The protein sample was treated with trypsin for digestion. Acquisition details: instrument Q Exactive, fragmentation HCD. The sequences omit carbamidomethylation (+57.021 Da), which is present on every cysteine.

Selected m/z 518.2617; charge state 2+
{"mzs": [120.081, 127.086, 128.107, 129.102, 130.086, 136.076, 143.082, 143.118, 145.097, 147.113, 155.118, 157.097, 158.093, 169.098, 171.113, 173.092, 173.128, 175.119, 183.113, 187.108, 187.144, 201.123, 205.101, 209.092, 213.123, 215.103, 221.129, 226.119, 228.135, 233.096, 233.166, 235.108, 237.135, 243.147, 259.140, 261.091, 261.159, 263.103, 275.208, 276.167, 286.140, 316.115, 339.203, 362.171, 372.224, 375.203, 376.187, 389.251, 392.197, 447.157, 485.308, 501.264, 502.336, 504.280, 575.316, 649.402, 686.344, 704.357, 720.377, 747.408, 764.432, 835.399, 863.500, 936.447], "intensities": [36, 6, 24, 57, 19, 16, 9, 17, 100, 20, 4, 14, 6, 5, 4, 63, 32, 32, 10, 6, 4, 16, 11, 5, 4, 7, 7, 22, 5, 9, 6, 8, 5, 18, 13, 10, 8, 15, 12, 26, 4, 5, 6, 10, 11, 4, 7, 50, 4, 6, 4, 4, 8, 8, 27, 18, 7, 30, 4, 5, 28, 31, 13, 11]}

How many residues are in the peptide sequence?
Number of residues: 9.

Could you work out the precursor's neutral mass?
1034.509 Da. Working: subtract the proton mass 1.00728 from the m/z, then multiply by 2.

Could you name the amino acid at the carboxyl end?
Arginine [R].

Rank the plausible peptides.
VTMEADITR
ID confidence: near certain

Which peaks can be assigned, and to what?
y1-NH3 158.093
a2 173.128
y1 175.119
b2-H2O 183.113
b2 201.123
y2-NH3 259.140
y2 276.167
int. EAD 316.115
y3-NH3 372.224
y3 389.251
int. MEAD 447.157
y4 504.280
y5 575.316
y6-H2O 686.344
y6 704.357
y7 835.399
y8 936.447
Likely interfering peptide: TAVDFLNKK (2+, m/z 518.30): y1 147.113, b2 173.092, y2 275.208, y4 502.336, y5 649.402, y6 764.432, y7 863.500